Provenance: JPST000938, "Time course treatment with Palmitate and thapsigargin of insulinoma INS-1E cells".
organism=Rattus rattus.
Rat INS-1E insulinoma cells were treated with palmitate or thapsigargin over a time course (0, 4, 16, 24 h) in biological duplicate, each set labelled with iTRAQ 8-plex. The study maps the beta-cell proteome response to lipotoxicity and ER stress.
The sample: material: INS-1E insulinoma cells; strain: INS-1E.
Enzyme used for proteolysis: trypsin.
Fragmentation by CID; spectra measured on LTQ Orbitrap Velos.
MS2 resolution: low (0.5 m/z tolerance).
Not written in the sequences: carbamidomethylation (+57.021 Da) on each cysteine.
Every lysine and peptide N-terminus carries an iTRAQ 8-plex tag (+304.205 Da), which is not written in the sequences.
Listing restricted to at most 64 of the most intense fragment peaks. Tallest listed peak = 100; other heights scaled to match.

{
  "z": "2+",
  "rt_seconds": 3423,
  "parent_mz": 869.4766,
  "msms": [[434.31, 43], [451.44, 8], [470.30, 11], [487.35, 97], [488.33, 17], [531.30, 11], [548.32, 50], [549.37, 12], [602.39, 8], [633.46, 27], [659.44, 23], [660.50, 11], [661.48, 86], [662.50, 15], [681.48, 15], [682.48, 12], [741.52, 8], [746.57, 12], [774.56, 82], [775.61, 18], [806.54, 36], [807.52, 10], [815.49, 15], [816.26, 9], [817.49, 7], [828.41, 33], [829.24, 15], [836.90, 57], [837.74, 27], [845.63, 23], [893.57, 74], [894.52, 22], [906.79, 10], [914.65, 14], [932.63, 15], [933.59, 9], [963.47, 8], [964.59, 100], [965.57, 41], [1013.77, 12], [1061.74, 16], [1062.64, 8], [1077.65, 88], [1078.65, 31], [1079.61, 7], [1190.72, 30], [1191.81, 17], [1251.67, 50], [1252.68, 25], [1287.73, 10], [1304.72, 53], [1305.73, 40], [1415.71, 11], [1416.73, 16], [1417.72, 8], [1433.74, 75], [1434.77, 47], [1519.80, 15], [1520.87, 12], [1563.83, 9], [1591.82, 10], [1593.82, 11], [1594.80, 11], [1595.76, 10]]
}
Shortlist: {"ENLLASFGDNVVR": "confident"}
PTMs: only the fixed ones
Share of listed intensity explained: 72%
Backbone bonds with an ion: 10 of 12
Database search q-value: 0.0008
Peak identities:
964.59  y9
487.35  y4
1077.65  y10
661.48  b3
774.56  b4
893.57  y8
1304.72  y12
548.32  b2
1251.67  b9
434.31  b1
965.57  y9 isotope
1305.73  y12 isotope
806.54  y7
1078.65  y10 isotope
1190.72  y11
633.46  a3
1252.68  b9 isotope
845.63  b5
659.44  y6
894.52  y8 isotope
775.61  b4 isotope
1191.81  y11 isotope
488.33  y4 isotope
1061.74  b7-H2O
932.63  b6
662.50  b3 isotope
914.65  b6-H2O
746.57  a4
549.37  b2 isotope
660.50  y6 isotope
470.30  y4-NH3
531.30  b2-NH3
1287.73  y12-NH3
807.52  y7 isotope
933.59  b6 isotope
1563.83  b12
602.39  y5